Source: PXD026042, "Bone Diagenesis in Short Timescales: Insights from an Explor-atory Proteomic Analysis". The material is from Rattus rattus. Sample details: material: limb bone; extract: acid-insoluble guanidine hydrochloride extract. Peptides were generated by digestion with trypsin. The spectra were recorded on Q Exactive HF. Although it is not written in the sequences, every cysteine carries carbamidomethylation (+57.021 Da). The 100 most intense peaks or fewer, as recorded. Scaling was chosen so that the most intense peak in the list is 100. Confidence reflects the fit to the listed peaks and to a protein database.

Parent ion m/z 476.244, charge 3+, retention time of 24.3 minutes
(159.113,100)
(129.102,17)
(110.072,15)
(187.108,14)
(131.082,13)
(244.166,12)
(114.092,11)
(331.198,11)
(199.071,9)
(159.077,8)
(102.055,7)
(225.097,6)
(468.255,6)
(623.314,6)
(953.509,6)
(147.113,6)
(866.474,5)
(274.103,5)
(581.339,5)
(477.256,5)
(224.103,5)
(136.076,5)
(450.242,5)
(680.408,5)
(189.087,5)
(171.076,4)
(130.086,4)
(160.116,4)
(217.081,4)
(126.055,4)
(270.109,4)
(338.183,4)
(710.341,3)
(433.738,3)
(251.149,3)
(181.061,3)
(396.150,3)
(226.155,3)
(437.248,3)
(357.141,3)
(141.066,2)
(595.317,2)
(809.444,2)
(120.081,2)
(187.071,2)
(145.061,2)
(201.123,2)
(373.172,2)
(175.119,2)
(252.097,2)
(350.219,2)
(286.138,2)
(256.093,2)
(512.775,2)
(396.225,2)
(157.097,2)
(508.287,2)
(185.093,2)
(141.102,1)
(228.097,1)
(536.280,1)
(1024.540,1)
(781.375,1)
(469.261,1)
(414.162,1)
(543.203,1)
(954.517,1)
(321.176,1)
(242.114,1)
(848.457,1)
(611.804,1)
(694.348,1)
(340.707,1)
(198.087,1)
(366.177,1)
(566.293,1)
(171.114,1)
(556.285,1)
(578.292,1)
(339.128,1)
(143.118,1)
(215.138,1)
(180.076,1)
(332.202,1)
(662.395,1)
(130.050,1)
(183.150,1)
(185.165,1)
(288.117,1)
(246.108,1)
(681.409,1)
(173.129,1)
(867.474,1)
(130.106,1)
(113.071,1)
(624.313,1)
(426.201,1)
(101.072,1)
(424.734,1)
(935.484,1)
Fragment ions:
a2	159.113
y1-H2O	129.102
immonium H	110.072
b2	187.108
internal SA-CO	131.082
y2	244.166
y3	331.198
internal ES-H2O	199.071
internal SA	159.077
immonium E	102.055
internal HS	225.097
y4	468.255
y9	953.509
y1	147.113
y8	866.474
internal SGE	274.103
y5	581.339
y4-H2O	450.242
y6	680.408
internal ES-CO	189.087
y1-NH3	130.086
a2 M+1	160.116
internal ES	217.081
internal ESA-H2O	270.109
internal LHS	338.183
y8²⁺	433.738
internal LH	251.149
y2-H2O	226.155
internal VLHS	437.248
internal SA-H2O	141.066
y7	809.444
internal GE	187.071
internal SG	145.061
internal SGEV	373.172
internal VLH	350.219
internal GEV	286.138
internal SGE-H2O	256.093
y10²⁺	512.775
y7-H2O²⁺	396.225
y3-H2O²⁺	157.097
internal SP	185.093
internal SAS-H2O	228.097
y10	1024.540
y4 M+1	469.261
y9 M+1	954.517
y8-H2O	848.457
y12-H2O²⁺	611.804
y6²⁺	340.707
y11²⁺	556.285
y3 M+1	332.202
y6-H2O	662.395
internal ESA	288.117
internal SAS	246.108
y6 M+1	681.409
y8 M+1	867.474
y1-H2O M+1	130.106
y8-H2O²⁺	424.734
Likeliest peptide: SVESASGEVLHSPK 0.99
Calculated monoisotopic mass: 1425.7100 Da | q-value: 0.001 | From protein: Alpha-2-HS-glycoprotein (Ahsg, P24090) | Position in protein: 313-326 | Specificity: one end was not made by the enzyme | Order taken from the database: S1-V2